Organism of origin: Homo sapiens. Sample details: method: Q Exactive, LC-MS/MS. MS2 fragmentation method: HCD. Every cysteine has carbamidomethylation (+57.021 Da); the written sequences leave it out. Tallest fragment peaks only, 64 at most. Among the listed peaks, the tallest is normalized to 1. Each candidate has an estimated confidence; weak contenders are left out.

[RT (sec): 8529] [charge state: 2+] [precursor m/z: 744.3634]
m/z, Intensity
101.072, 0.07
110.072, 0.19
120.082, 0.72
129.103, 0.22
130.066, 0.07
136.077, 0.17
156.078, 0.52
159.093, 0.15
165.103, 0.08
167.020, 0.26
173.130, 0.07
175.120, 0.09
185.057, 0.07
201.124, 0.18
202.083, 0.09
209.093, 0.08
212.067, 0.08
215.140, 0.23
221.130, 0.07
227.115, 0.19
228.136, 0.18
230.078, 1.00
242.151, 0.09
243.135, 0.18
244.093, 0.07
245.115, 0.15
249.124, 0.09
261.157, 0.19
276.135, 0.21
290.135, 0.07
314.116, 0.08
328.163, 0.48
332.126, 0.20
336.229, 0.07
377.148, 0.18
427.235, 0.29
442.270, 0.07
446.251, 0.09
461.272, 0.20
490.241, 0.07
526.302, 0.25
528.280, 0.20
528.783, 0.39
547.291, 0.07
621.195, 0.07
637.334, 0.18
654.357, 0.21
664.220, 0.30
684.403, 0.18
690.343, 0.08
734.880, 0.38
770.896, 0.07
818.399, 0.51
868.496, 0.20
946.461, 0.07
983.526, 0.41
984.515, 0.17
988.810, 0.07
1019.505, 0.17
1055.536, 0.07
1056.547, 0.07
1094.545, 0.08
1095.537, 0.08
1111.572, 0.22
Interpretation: DNFQDTLQVVTAH
Est. probability: 99%
Modifications: none
Calculated mass: 1486.7052 Da
Backbone bonds with an ion: 10 of 12
Taxon: Homo sapiens
Neutral mass: 1486.712 Da
Order not fixed by the main ion series: D1-N2, T6-L7
Peak assignments:
230.078	b2
120.082	F immonium
156.078	y1
328.163	y3
983.526	y9
427.235	y4
526.302	y5
215.140	internal TL
1111.572	y10
654.357	y6
276.135	internal FQ
868.496	y8
227.115	y2
110.072	H immonium
228.136	internal QV
637.334	y6-NH3
201.124	internal VT
377.148	b3
202.083	a2
242.151	internal LQ
212.067	b2-H2O
1094.545	y10-NH3
244.093	internal QD
442.270	internal TLQV
547.291	y10-H2O++
101.072	Q immonium
173.130	internal VT-CO